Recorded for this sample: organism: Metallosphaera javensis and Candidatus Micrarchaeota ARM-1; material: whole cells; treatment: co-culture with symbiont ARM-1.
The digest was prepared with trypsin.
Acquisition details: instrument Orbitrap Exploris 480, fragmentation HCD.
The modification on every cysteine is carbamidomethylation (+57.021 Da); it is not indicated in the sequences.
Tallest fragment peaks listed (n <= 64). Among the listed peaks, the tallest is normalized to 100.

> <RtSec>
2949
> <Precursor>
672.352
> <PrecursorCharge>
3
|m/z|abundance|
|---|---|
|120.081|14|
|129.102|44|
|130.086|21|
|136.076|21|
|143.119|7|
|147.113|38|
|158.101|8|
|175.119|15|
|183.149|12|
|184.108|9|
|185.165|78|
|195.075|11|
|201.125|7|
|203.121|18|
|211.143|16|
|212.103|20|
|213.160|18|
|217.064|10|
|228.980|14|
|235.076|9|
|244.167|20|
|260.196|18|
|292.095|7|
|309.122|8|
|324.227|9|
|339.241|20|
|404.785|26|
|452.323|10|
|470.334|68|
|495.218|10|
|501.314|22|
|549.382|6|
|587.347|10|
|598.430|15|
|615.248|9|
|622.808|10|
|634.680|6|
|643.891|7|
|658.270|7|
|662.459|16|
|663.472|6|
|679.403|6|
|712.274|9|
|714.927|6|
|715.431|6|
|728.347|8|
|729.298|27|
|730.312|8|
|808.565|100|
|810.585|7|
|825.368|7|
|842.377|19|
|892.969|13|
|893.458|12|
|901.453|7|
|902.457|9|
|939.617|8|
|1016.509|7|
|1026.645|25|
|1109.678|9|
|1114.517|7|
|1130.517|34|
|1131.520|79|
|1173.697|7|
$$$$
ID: NPNCTAAIM[+15.9949]SMPIKPLLK [very strong, 99%]
Modified residues: oxidation on M9
Elemental formula: C87H151N23O25S3
Calculated monoisotopic mass: 2014.0414 Da
Share of listed intensity explained: 57%
Bond coverage: 12 of 17
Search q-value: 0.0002
Observed mass: 2014.034 Da
Fragment assignments: y1 (147.113), y2 (260.196), y4 (470.334), y5 (598.430), y7 (808.565), y7++ (404.785), y8 (939.617), y9 (1026.645), y10++ (587.347), y11++ (643.891), y12++ (679.403), y13++ (714.927), b2 (212.103), b6 (658.270), b7 (729.298), b8 (842.377), y1-H2O (129.102), y1-NH3 (130.086), y4-H2O (452.323), y10-CH4SO (1109.678), y16-H2O++ (893.458), b2-NH3 (195.075), b3-NH3 (309.122), b7-NH3 (712.274), b8-NH3 (825.368), a2 (184.108), int. PI-CO (183.149), int. PI (211.143), int. M[+15.9949]S-H2O (217.064), int. M[+15.9949]S (235.076), int. PLL (324.227), int. PIK (339.241), int. PIKPLL (662.459), y13++ isotope (715.431)